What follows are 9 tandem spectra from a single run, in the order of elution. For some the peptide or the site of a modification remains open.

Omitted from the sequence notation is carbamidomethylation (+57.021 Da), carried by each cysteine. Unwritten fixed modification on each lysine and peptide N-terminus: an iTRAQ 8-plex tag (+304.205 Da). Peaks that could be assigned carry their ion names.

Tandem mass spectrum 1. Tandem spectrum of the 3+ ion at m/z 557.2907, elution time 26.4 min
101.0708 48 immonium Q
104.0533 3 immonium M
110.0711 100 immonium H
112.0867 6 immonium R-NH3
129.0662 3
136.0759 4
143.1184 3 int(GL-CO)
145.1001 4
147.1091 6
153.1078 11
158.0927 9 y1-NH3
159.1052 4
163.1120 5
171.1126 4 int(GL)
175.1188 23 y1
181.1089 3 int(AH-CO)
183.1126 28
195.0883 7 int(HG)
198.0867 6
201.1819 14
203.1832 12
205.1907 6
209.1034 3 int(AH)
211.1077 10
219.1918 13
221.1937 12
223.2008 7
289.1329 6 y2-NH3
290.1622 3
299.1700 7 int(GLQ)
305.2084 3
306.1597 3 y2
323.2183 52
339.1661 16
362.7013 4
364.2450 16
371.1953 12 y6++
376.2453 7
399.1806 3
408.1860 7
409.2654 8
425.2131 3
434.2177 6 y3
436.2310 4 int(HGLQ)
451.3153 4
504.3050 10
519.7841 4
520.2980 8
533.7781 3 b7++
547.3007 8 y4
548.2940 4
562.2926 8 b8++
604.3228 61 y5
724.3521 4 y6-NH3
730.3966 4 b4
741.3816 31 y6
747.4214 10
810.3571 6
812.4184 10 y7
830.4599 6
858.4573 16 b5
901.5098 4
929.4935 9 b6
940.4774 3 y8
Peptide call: Q[-17.0265]VQSQAHGLQMR (0.25); alternatively QVQ[-17.0265]SQAHGLQMR (0.25); alternatively QVQSQ[-17.0265]AHGLQMR (0.20)
Same sequence; the site is what is uncertain.

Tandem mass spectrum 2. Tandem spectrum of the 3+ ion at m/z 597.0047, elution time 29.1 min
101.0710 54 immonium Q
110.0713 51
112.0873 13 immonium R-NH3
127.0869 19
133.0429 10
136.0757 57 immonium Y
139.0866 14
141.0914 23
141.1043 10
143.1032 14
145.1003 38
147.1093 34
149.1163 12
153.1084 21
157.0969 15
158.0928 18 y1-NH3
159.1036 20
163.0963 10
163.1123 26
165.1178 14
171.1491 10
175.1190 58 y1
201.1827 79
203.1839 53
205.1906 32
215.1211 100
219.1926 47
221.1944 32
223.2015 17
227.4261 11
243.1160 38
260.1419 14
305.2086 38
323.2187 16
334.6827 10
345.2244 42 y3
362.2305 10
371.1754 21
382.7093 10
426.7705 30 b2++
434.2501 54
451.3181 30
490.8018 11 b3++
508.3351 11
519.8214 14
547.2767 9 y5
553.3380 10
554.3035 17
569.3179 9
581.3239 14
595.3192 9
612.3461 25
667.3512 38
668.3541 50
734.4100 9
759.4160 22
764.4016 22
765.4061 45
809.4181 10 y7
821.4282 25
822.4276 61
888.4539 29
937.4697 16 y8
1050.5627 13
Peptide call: KDQYVSN[+0.9840]GLR (0.55)

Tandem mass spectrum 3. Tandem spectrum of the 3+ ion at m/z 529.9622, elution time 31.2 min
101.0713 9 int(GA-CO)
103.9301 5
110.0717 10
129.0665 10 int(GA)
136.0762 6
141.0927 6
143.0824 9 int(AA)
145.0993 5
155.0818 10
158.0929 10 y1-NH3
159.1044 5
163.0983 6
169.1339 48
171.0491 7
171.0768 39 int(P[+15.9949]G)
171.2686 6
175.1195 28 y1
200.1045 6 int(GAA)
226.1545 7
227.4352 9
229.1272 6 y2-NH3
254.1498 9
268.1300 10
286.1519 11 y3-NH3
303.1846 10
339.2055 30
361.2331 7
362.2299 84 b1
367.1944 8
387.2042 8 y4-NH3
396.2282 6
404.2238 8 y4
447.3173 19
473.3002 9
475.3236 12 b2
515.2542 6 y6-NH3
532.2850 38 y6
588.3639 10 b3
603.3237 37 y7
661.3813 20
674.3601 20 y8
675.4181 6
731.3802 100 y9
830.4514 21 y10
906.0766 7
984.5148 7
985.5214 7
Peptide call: GIP[+15.9949]GP[+15.9949]VGAAGATGAR (0.75)

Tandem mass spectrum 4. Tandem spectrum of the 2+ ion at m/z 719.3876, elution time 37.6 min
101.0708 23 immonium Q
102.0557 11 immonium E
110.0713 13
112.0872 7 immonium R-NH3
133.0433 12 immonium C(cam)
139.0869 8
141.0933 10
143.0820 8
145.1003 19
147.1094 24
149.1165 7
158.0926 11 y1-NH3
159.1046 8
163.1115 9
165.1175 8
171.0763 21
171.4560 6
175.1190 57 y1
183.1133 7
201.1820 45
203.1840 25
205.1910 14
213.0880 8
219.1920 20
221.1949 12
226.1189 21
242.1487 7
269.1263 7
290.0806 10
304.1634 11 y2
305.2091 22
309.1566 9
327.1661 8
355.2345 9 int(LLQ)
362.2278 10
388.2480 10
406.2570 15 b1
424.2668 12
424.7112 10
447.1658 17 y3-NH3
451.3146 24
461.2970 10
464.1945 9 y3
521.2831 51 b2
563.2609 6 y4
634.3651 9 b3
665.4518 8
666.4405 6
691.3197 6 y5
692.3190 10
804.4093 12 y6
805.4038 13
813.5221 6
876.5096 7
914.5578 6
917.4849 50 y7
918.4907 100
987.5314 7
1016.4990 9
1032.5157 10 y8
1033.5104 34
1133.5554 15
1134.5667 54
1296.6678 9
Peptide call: TN[+0.9840]LLQVCER (0.99)
Chemical formula: C53[13C]7H104N17[15N]O20S
Share of listed intensity explained: 31%
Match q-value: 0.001

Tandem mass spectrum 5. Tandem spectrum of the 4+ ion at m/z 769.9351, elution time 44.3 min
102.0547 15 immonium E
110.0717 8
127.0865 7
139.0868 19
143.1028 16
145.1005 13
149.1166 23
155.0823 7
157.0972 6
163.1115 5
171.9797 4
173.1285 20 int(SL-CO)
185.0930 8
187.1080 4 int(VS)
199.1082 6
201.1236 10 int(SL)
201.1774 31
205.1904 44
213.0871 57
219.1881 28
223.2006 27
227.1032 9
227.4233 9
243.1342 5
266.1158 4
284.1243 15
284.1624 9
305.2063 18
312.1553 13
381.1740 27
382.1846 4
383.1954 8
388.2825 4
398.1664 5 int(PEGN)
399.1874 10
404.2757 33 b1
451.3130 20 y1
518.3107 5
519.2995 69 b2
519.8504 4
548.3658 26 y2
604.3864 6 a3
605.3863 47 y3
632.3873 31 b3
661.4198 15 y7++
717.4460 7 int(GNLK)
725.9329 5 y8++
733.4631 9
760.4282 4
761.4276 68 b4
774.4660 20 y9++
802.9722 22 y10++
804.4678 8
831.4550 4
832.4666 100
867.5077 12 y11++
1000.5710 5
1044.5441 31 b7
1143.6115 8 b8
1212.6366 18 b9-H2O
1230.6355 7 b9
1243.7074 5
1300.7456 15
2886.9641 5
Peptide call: VDIEGPD[+14.0157]VSLEGPEGNLKGPK (0.20); alternatively VDIE[+14.0157]GPDVSLEGPEGNLKGPK (0.15)
Same sequence; the site is what is uncertain.

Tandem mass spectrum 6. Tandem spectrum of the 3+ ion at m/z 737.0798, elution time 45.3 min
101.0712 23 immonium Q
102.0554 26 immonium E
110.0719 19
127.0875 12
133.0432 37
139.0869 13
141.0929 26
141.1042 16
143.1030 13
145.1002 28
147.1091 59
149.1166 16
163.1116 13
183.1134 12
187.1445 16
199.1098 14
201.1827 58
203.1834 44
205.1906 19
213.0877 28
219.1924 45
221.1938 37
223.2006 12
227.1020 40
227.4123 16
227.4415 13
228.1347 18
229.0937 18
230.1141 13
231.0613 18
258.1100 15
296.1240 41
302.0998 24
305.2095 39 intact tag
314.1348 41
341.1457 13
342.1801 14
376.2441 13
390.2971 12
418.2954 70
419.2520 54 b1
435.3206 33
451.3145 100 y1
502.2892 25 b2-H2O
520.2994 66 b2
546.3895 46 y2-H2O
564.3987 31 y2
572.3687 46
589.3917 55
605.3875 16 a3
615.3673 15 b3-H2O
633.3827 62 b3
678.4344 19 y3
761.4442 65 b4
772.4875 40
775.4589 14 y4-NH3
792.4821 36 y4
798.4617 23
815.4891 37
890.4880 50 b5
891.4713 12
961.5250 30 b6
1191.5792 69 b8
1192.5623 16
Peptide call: NTLQEAN[+0.9840]DILNNLK (0.90)
Chemical formula: C81[13C]14H161N25[15N]2O32
Share of listed intensity explained: 40%

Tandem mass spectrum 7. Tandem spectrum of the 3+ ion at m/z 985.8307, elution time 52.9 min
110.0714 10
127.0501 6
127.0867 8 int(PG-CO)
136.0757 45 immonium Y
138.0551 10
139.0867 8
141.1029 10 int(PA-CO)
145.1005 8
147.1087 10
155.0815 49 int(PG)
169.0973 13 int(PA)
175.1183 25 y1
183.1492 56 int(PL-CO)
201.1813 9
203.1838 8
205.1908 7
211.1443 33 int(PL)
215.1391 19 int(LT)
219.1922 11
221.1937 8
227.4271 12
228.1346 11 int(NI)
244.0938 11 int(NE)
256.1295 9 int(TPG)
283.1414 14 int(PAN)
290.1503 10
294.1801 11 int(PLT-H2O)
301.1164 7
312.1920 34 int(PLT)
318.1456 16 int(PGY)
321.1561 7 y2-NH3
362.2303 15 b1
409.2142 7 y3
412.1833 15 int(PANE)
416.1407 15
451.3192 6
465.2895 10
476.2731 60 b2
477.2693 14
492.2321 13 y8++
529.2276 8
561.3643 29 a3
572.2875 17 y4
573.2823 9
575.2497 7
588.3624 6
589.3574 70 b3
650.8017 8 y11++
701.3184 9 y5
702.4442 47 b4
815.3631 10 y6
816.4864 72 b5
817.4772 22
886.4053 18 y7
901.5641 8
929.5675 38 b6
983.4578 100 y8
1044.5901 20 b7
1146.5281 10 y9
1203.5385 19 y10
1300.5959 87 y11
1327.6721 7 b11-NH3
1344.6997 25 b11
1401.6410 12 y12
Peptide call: GNILNLN[+0.9840]GAGDPLTPGYPANEYAYR (0.90)
Chemical formula: C125[13C]7H199N34[15N]O42
Share of listed intensity explained: 82%
Organism: Capra hircus

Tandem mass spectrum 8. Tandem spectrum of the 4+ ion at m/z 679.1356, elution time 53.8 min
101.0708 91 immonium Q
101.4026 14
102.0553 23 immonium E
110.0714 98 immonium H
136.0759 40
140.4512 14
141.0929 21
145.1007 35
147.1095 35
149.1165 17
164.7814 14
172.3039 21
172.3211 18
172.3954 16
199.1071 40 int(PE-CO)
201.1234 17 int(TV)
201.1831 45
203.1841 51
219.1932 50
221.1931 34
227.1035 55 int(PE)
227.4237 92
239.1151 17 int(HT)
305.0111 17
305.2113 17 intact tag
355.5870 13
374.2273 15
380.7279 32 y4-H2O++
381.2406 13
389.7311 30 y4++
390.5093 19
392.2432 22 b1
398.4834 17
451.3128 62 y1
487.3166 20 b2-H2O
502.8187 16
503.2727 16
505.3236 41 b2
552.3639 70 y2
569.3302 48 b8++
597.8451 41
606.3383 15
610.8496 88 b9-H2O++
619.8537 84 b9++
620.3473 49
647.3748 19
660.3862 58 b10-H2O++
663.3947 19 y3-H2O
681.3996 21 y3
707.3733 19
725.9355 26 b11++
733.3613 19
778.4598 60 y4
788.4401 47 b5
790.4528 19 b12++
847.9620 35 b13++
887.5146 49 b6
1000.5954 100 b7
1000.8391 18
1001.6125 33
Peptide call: SLPADVIHTVIEN[+0.9840]LQPETK (0.85)
Chemical formula: C107[13C]14H201N29[15N]2O38
Share of listed intensity explained: 60%
Organism: Capra hircus

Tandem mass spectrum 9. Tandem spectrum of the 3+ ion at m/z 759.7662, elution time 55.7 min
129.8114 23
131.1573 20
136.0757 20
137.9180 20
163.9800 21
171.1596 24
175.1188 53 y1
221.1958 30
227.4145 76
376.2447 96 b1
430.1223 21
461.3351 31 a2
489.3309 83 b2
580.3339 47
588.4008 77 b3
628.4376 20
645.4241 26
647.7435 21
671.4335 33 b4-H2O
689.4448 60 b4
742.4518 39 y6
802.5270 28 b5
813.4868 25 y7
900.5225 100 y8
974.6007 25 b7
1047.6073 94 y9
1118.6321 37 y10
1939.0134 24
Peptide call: ALVTLGN[+0.9840]NAAFSANQIVIR (0.60); alternatively ALVTLGNN[+0.9840]AAFSANQIVIR (0.25)

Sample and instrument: Material from Capra hircus was analysed. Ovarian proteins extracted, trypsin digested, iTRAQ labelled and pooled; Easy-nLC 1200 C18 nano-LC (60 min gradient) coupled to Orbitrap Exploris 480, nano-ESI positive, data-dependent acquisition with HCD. The sample: strain: Anhui white goat; material: ovary; itraq mix: prepubertal and pubertal ovaries. Protease used: trypsin.